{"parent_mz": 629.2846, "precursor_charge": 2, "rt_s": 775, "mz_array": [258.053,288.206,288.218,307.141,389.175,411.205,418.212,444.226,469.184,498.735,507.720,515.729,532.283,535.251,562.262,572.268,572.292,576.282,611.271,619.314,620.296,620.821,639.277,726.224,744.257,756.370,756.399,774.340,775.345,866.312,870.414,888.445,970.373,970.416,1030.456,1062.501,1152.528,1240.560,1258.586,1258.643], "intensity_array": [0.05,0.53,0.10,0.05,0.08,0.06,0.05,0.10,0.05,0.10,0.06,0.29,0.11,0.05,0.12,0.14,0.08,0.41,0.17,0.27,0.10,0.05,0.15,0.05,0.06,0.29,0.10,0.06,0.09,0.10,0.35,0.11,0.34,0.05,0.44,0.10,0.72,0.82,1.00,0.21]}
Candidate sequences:
1. NLC[Carbamidomethyl]NHSEDIR (0.99)
Theoretical neutral mass: 1256.5568 Da
Precursor mass error: -1.7 ppm
Matched intensity: 37%
Cleavages seen: 7 of 9
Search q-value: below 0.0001
Interpreted peaks:
* 288.206 = y2
* 532.283 = y4
* 619.314 = y5
* 756.370 = y6
* 870.414 = y7
* 1030.456 = y8
* 515.729 = y8++
* 572.268 = y9++
* 639.277 = b5
* 970.373 = b8
* 620.296 = prec-H2O++

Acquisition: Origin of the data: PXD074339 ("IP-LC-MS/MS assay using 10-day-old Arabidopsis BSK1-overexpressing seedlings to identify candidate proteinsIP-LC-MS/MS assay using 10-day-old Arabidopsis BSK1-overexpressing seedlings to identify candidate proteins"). The origin of the sample is Arabidopsis thaliana. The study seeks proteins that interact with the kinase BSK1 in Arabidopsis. Sample conditions: material: seedlings; time: 10 days; extract: anti-GFP immunoprecipitation. Proteolysis: trypsin. The spectra come from timsTOF Pro, and fragmentation was by CID.